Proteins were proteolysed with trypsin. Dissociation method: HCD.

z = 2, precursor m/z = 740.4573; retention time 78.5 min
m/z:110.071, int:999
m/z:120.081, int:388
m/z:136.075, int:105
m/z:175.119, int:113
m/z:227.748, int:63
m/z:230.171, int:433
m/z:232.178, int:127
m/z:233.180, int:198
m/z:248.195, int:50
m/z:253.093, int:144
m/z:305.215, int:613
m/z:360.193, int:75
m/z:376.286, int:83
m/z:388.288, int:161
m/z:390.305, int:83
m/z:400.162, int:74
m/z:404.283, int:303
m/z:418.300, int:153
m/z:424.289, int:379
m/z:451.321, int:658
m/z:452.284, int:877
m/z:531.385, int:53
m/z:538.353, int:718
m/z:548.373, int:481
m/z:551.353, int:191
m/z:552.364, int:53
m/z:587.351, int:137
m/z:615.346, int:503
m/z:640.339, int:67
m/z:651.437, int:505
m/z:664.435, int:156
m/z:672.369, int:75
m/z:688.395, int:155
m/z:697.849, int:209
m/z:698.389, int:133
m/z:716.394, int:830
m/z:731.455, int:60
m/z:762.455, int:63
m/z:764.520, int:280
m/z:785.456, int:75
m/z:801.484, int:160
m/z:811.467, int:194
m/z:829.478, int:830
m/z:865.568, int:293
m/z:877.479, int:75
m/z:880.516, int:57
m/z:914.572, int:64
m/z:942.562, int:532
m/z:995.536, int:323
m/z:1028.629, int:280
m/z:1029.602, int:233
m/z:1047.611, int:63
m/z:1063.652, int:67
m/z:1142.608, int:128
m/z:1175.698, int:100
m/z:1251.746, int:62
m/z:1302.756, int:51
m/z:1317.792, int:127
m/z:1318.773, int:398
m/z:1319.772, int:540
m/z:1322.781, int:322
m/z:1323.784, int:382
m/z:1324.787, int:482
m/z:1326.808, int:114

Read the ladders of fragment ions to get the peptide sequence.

The precursor has m/z 740.4573 and charge 2+, which gives a neutral mass of 1478.900 Da.

For the y series, read from the C-terminus and start from water plus a proton (19.018):
y1 451.321: +432.303 = K(+304.21)
y2 538.353: +87.032 = S
y3 651.437: +113.084 = L/I
y4 764.520: +113.083 = L/I
y5 865.568: +101.048 = T
y6 1028.629: +163.061 = Y
Remaining mass between the last y ion and MH+: 451.28 = F with the terminal +304.21

Take a proton (1.007) as the start and read the b series from the N-terminus:
b1 452.284: +451.277 = F with the terminal +304.21
b2 615.346: +163.062 = Y
b3 716.394: +101.048 = T
b4 829.478: +113.084 = L/I
b5 942.562: +113.084 = L/I
b6 1029.602: +87.040 = S
The last b ion falls 432.29 short of MH+ minus water, which corresponds to K(+304.21)

The spectrum matches [TMTpro]-FYTLLSK[TMTpro], whose calculated mass is 1478.899 Da. The ladders do not distinguish L from I.

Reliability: 0.99
Ions assigned: {"120.08": "imm F", "136.08": "imm Y", "305.22": "whole tag", "424.29": "a_1", "451.32": "y_1", "452.28": "b_1", "538.35": "y_2", "587.35": "a_2", "615.35": "b_2", "651.44": "y_3", "688.40": "a_3", "698.39": "b_3-H2O", "716.39": "b_3", "731.46": "precursor-H2O++", "764.52": "y_4", "801.48": "a_4", "811.47": "b_4-H2O", "829.48": "b_4", "865.57": "y_5", "914.57": "a_5", "942.56": "b_5", "1028.63": "y_6", "1029.60": "b_6"}
Probable second peptide in the scan: [TMTpro]-VFITDDFHDM[Oxidation]MPK[TMTpro] (3+, m/z 740.72): y_2 548.37, b_2 551.35, b_3 664.44, b_5 880.52, b_6 995.54, b_7 1142.61